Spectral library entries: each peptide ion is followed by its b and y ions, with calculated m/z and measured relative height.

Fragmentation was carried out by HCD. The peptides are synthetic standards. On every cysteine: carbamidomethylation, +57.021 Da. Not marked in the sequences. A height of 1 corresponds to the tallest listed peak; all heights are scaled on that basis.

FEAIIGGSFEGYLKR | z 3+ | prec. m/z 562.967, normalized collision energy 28
1226.65 (0.060) <y11> | 1113.57 (0.190) <y10> | 1056.55 (0.050) <y9> | 999.53 (0.030) <y8> | 912.49 (0.060) <y7> | 775.40 (0.020) <b8> | 770.41 (0.110) <y14(2+)> | 765.43 (0.090) <y6>
705.89 (0.780) <y13(2+)> | 670.37 (0.260) <y12(2+)> | 636.38 (0.150) <y5> | 613.83 (1.000) <y11(2+)> | 579.36 (0.020) <y4> | 574.32 (0.020) <b5> | 557.29 (0.740) <y10(2+)> | 528.78 (0.130) <y9(2+)>
500.27 (0.040) <y8(2+)> | 461.24 (0.110) <b4> | 456.75 (0.030) <y7(2+)> | 416.30 (0.030) <y3> | 348.16 (0.420) <b3> | 303.21 (0.030) <y2> | 277.12 (0.560) <b2> | 175.12 (0.050) <y1>

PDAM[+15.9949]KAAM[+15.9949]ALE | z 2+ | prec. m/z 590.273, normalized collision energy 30
1082.49 (0.120) <y10> | 1032.49 (0.040) <b10> | 967.46 (0.110) <y9> | 919.40 (0.190) <b9> | 896.42 (0.050) <y8> | 848.36 (0.090) <b8> | 749.39 (0.080) <y7> | 701.33 (0.120) <b7>
630.29 (0.100) <b6> | 559.25 (0.090) <b5> | 516.75 (0.440) <b10(2+)> | 479.22 (0.040) <y4> | 460.20 (1.000) <b9(2+)> | 431.16 (0.200) <b4> | 424.69 (0.180) <b8(2+)> | 351.17 (0.020) <b7(2+)>
284.12 (0.150) <b3> | 261.14 (0.330) <y2> | 213.09 (0.350) <b2> | 148.06 (0.270) <y1>

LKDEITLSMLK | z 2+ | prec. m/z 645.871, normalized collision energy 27
1177.65 (0.010) <y10> | 1144.63 (0.060) <b10> | 1049.55 (1.000) <y9> | 1031.54 (0.070) <b9> | 934.53 (0.150) <y8> | 900.50 (0.030) <b8> | 813.47 (0.030) <b7> | 805.49 (0.150) <y7>
700.39 (0.030) <b6> | 692.40 (0.210) <y6> | 599.34 (0.060) <b5> | 591.35 (0.050) <y5> | 589.33 (0.560) <y10(2+)> | 486.26 (0.060) <b4> | 478.27 (0.080) <y4> | 391.24 (0.030) <y3>
357.21 (0.070) <b3> | 260.20 (0.050) <y2> | 242.19 (0.230) <b2> | 147.11 (0.070) <y1>

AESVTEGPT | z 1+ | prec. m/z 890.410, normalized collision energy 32
674.30 (0.110) <b7> | 617.28 (0.200) <b6> | 504.23 (0.380) <y5> | 488.24 (0.320) <b5> | 403.18 (0.180) <y4> | 387.19 (0.190) <b4> | 288.12 (1.000) <b3> | 274.14 (0.940) <y3>
217.12 (0.940) <y2> | 201.09 (0.480) <b2>

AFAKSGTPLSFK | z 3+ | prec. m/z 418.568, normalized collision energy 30
964.55 (0.050) <y9> | 836.45 (0.730) <y8> | 749.42 (0.140) <y7> | 692.40 (0.040) <y6> | 663.35 (0.180) <b7> | 591.83 (0.120) <y11(2+)> | 591.35 (1.000) <y5> | 562.30 (0.130) <b6>
518.30 (0.160) <y10(2+)> | 505.28 (0.030) <b5> | 494.30 (0.520) <y4> | 482.78 (0.220) <y9(2+)> | 418.73 (0.030) <y8(2+)> | 418.24 (0.120) <b4> | 381.21 (0.860) <y3> | 375.21 (0.010) <y7(2+)>
296.18 (0.740) <y5(2+)> | 294.18 (0.370) <y2> | 290.15 (0.040) <b3> | 219.11 (0.380) <b2> | 147.11 (0.410) <y1>

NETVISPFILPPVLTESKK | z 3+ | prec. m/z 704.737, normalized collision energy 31
1468.88 (0.020) <y13> | 1224.76 (0.050) <y11> | 1114.61 (0.020) <b10> | 1111.67 (0.190) <y10> | 1001.53 (0.060) <b9> | 999.58 (0.550) <y18(2+)> | 998.59 (1.000) <y9> | 935.06 (0.020) <y17(2+)>
901.54 (0.190) <y8> | 888.45 (0.080) <b8> | 804.48 (0.030) <y7> | 778.46 (0.050) <y14(2+)> | 734.94 (0.110) <y13(2+)> | 705.41 (0.100) <y6> | 644.33 (0.050) <b6> | 592.33 (0.040) <y5>
557.29 (0.040) <b5> | 556.34 (0.020) <y10(2+)> | 499.80 (0.540) <y9(2+)> | 491.28 (0.030) <y4> | 451.27 (0.040) <y8(2+)> | 444.21 (0.050) <b4> | 362.24 (0.020) <y3> | 345.14 (0.080) <b3>
244.09 (0.230) <b2> | 147.11 (0.020) <y1>

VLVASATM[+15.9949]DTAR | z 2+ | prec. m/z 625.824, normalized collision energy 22
1038.49 (0.350) <y10> | 939.42 (0.570) <y9> | 868.38 (0.500) <y8> | 789.42 (0.010) <b8> | 781.35 (0.210) <y7> | 710.31 (0.290) <y6> | 642.38 (0.020) <b7> | 609.27 (0.090) <y5>
576.29 (0.100) <y11(2+)> | 541.33 (0.080) <b6> | 519.75 (0.720) <y10(2+)> | 470.30 (0.090) <b5> | 470.21 (0.080) <y9(2+)> | 462.23 (0.060) <y4> | 434.70 (0.070) <y8(2+)> | 383.27 (0.280) <b4>
347.20 (0.030) <y3> | 312.23 (0.540) <b3> | 246.16 (0.030) <y2> | 213.16 (1.000) <b2> | 175.12 (0.030) <y1>

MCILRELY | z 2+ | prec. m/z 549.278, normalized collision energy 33
966.51 (0.590) <y7> | 916.47 (0.140) <b7> | 806.48 (1.000) <y6> | 803.39 (0.240) <b6> | 693.39 (0.550) <y5> | 674.35 (0.050) <b5> | 580.31 (0.160) <y4> | 483.76 (0.020) <y7(2+)>
405.16 (0.050) <b3> | 402.20 (0.090) <b6(2+)> | 337.68 (0.030) <b5(2+)> | 295.17 (0.060) <y2> | 292.08 (0.430) <b2> | 182.08 (0.380) <y1>

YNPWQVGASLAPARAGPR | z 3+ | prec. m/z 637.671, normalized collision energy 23
874.47 (0.019) <y17(2+)> | 817.45 (1.000) <y16(2+)> | 788.37 (0.019) <b6> | 768.92 (0.094) <y15(2+)> | 689.30 (0.019) <b5> | 675.88 (0.245) <y14(2+)> | 611.85 (0.226) <y13(2+)> | 562.32 (0.302) <y12(2+)>
533.81 (0.019) <y11(2+)> | 498.29 (0.019) <y10(2+)> | 278.11 (0.340) <b2>

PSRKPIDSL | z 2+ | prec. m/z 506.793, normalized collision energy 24
915.53 (0.060) <y8> | 794.45 (0.190) <b7> | 679.42 (0.210) <b6> | 672.39 (0.060) <y6> | 544.30 (0.110) <y5> | 469.29 (0.160) <b4> | 458.27 (0.030) <y8(2+)> | 441.25 (0.770) <b8(2+)>
397.73 (1.000) <b7(2+)> | 341.19 (0.050) <b3> | 340.22 (0.210) <b6(2+)> | 334.16 (0.070) <y3> | 219.13 (0.170) <y2> | 132.10 (0.030) <y1>

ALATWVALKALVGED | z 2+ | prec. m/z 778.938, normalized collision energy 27
1372.75 (0.100) <y13> | 1301.71 (0.180) <y12> | 1294.79 (0.100) <b13> | 1237.77 (0.430) <b12> | 1200.66 (0.350) <y11> | 1138.70 (0.560) <b11> | 1025.61 (0.350) <b10> | 1014.58 (0.840) <y10>
954.58 (0.110) <b9> | 915.51 (1.000) <y9> | 844.48 (0.410) <y8> | 826.48 (0.240) <b8> | 731.39 (0.500) <y7> | 713.40 (0.280) <b7> | 712.42 (0.060) <b14(2+)> | 642.36 (0.380) <b6>
619.39 (0.050) <b12(2+)> | 603.30 (0.110) <y6> | 569.85 (0.060) <b11(2+)> | 543.29 (0.240) <b5> | 532.26 (0.080) <y5> | 513.31 (0.140) <b10(2+)> | 477.79 (0.060) <b9(2+)> | 419.18 (0.510) <y4>
357.21 (0.410) <b4> | 320.11 (0.600) <y3> | 263.09 (0.160) <y2> | 256.17 (0.360) <b3> | 185.13 (0.530) <b2> | 134.04 (0.070) <y1>

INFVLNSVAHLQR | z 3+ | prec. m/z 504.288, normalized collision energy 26
1136.65 (0.020) <y10> | 1037.59 (0.110) <y9> | 924.50 (0.130) <y8> | 810.46 (0.110) <y7> | 723.43 (0.080) <y6> | 699.39 (0.510) <y12(2+)> | 642.36 (0.990) <y11(2+)> | 624.36 (0.240) <y5>
568.83 (0.500) <y10(2+)> | 553.32 (0.140) <y4> | 519.30 (1.000) <y9(2+)> | 474.27 (0.050) <b4> | 462.75 (0.250) <y8(2+)> | 416.26 (0.070) <y3> | 405.73 (0.070) <y7(2+)> | 375.20 (0.140) <b3>
362.22 (0.020) <y6(2+)> | 312.68 (0.010) <y5(2+)> | 303.18 (0.050) <y2> | 277.16 (0.020) <y4(2+)> | 228.13 (0.510) <b2> | 175.12 (0.040) <y1>

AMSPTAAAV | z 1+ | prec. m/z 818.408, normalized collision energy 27
701.33 (0.710) <b8> | 630.29 (0.850) <b7> | 616.33 (0.370) <y7> | 559.25 (0.500) <b6> | 529.30 (1.000) <y6> | 488.22 (0.120) <b5> | 387.17 (0.040) <b4> | 331.20 (0.030) <y4>
290.12 (0.070) <b3> | 203.08 (0.020) <b2> | 189.12 (0.020) <y2>

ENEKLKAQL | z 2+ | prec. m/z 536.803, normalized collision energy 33
829.51 (0.382) <y7> | 700.47 (0.540) <y6> | 614.31 (0.487) <b5> | 572.38 (0.987) <y5> | 501.23 (0.211) <b4> | 472.28 (0.460) <y8(2+)> | 471.26 (0.697) <b8(2+)> | 459.29 (1.000) <y4>
407.23 (0.434) <b7(2+)> | 260.16 (0.355) <y2> | 244.09 (0.645) <b2> | 132.10 (0.566) <y1>